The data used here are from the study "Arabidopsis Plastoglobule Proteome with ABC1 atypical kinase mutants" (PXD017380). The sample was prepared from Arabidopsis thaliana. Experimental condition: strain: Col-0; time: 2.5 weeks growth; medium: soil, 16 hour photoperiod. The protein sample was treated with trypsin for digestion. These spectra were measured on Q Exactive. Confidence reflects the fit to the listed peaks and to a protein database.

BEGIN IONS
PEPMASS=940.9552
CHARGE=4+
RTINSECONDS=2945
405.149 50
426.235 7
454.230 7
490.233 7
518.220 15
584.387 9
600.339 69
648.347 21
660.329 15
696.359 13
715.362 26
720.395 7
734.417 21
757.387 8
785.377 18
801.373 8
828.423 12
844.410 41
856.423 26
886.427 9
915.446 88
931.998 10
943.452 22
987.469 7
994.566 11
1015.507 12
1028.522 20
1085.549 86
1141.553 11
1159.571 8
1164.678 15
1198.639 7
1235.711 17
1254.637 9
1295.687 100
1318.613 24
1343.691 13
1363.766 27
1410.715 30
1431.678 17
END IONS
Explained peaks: y5 (600.34), y6 (715.36), y7 (844.41), y8 (915.45), y9 (1028.52), y10 (1085.55), y11 (1198.64), y12 (1295.69), y12^2+ (648.35), y13 (1410.72), b4 (518.22), b7 (785.38), b8 (856.42), b9 (943.45), b12 (1318.61), b13 (1431.68), a4 (490.23), a7 (757.39), a8 (828.42), internal PGLAS (426.24), internal PENL (454.23)
Proposed sequence: GEW(+31.99)LPGLASPDYLTGSLAGDNGFDPLGLAEDPENLK - weak, 40%
Neutral mass: 3759.792 Da